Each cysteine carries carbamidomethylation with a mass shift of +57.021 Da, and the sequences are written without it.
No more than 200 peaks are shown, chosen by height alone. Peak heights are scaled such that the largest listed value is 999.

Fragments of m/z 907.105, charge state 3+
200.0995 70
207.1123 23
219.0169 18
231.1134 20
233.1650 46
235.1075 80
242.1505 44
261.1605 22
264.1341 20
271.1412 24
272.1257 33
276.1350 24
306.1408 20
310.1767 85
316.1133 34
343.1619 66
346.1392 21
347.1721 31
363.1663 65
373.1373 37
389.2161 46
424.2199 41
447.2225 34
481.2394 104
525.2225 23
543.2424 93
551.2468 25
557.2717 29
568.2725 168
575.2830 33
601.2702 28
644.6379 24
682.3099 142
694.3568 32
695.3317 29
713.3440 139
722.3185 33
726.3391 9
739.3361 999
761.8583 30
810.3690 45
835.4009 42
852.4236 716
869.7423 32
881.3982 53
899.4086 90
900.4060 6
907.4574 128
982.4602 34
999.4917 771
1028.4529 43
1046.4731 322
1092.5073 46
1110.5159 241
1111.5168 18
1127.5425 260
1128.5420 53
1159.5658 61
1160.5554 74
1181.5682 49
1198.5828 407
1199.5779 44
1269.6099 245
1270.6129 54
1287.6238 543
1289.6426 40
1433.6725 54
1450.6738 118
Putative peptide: AGVDEAGLN(+0.98)AFLQYAAQFLGNSGNYK
Reliability: highly likely, 95%
Modified residues: deamidation on N9
Molecular formula: C122H179N31O40
Calculated mass: 2718.2926 Da
Explained intensity: 91%
Cleavages seen: 18 of 25
Protein's organism: Sordaria macrospora
Neutral mass: 2718.293 Da
Fragment assignments:
- y2 +YK, 310.1767
- y3 +N, 424.2199
- y4 +G, 481.2394
- y5 +S, 568.2725
- y6 +N, 682.3099
- y7 +G, 739.3361
- y8 +L, 852.4236
- y9 +F, 999.4917
- y10 +Q, 1127.5425
- y11 +A, 1198.5828
- y12 +A, 1269.6099
- b4, 343.1619
- b6 +EA, 543.2424
- b8 +GL, 713.3440
- b10 +N(+0.98)A, 899.4086
- b11 +F, 1046.4731
- b12 +L, 1159.5658
- b13 +Q, 1287.6238
- b14 +Y, 1450.6738
- y5-NH3, 551.2468
- y7-NH3, 722.3185
- y8-NH3, 835.4009
- y9-NH3, 982.4602
- y10-NH3, 1110.5159
- y11-NH3, 1181.5682
- b6-H2O, 525.2225
- b8-H2O, 695.3317
- b9-H2O, 810.3690
- b10-H2O, 881.3982
- b11-H2O, 1028.4529
- b14-NH3, 1433.6725
- internal YA-CO, 207.1123
- internal FL-CO, 233.1650
- internal YA, 235.1075
- internal LQ, 242.1505
- internal FL, 261.1605
- internal AAQ, 271.1412
- internal GVD, 272.1257
- internal QF, 276.1350
- internal DEA, 316.1133
- internal AQF, 347.1721
- internal QYA, 363.1663
- internal DEAG, 373.1373
- internal FLQ, 389.2161
- internal LN(+0.98)AF, 447.2225
- b10 iso1, 900.4060
- y10-NH3 iso1, 1111.5168
- y10 iso1, 1128.5420
- y11 iso1, 1199.5779
- y12 iso1, 1270.6129

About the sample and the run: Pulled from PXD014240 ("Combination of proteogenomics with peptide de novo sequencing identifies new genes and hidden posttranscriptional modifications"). Sample from Sordaria macrospora. The sample: strain: R19027 (wild type); genotype: wild type; genome: PRJNA391581; material: mycelium; time: 7 days; medium: BMM liquid medium; method: trypsin digestion, pH 8. Proteins were proteolysed with trypsin.